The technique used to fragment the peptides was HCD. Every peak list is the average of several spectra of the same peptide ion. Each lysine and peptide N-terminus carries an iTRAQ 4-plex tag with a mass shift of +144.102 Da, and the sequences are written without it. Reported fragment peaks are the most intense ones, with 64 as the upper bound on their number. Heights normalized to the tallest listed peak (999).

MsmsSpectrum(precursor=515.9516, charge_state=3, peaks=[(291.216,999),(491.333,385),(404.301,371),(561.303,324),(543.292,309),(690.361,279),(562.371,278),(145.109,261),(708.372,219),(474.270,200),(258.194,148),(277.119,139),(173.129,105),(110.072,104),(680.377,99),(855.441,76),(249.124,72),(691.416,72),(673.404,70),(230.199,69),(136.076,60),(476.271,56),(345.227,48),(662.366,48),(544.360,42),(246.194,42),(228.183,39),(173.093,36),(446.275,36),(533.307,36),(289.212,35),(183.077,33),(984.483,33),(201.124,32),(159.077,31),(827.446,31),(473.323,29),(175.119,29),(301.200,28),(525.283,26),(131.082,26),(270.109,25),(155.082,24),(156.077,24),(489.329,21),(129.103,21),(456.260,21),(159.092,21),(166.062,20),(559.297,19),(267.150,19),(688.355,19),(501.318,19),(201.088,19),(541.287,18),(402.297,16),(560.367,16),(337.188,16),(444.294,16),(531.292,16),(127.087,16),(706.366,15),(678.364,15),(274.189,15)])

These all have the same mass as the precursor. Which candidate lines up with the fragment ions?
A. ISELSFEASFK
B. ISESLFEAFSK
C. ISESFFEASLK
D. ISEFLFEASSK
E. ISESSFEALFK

C, ISESFFEASLK. Totals of matched b and y ions: 4 for A, 5 for B, 12 for C, 4 for D and 5 for E.

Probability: 0.99
Fragment annotation:
- y1, 291.216
- y3, 491.333
- y2, 404.301
- b4, 561.303
- b4-H2O, 543.292
- b5-H2O, 690.361
- y4, 562.371
- tag ion, 145.109
- b5, 708.372
- b3, 474.270
- b1, 258.194
- internal-FE, 277.119
- internal-SL-CO, 173.129
- a5, 680.377
- b6, 855.441
- internal-FE-CO, 249.124
- y5, 691.416
- y5-H2O, 673.404
- a1, 230.199
- b2, 345.227
- y4-H2O, 544.360
- internal-EA-CO, 173.093
- a3, 446.275
- a4, 533.307
- internal-EA-H2O, 183.077
- b7, 984.483
- internal-SL, 201.124
- internal-AS, 159.077
- a6, 827.446
- y3-H2O, 473.323
- internal-AS-CO, 131.082
- b3-H2O, 456.260
- internal-EA, 201.088
- y1-NH3, 274.189